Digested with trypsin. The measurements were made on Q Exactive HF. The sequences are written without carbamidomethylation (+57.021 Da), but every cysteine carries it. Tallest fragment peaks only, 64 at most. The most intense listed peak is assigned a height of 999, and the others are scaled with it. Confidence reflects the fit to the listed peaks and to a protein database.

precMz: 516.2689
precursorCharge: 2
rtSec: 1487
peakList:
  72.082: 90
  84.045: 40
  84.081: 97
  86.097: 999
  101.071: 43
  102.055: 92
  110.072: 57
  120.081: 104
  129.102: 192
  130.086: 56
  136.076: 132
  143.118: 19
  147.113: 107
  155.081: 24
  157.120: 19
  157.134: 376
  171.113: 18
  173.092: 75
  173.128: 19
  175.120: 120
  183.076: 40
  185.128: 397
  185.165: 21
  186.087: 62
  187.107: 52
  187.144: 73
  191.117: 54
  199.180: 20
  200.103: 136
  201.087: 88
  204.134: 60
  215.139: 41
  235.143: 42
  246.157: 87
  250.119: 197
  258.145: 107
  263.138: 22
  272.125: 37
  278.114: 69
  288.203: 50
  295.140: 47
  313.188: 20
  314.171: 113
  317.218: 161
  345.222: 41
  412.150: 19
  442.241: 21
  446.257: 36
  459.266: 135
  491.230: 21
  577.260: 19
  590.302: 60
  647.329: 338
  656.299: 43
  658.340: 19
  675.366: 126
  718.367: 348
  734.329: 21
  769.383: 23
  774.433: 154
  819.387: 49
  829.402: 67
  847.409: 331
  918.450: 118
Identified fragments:
175.120	y1
246.157	y2
345.222	y3
459.266	y4
590.302	y5
647.329	y6
718.367	y7
847.409	y8
918.450	y9
185.128	b2
314.171	b3
442.241	y4-NH3
829.402	y8-H2O
157.134	a2
143.118	VA-CO internal
171.113	VA internal
173.092	AE-CO internal
183.076	AE-H2O internal
201.087	AE internal
272.125	AEA internal
72.082	immonium V
84.045	immonium E-H2O
86.097	immonium L/I
102.055	immonium E
Top candidate: LAEAGMNVAR (very high)
Monoisotopic mass: 1030.5230 Da; Share of listed intensity explained: 61%; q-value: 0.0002; Order taken from the database: none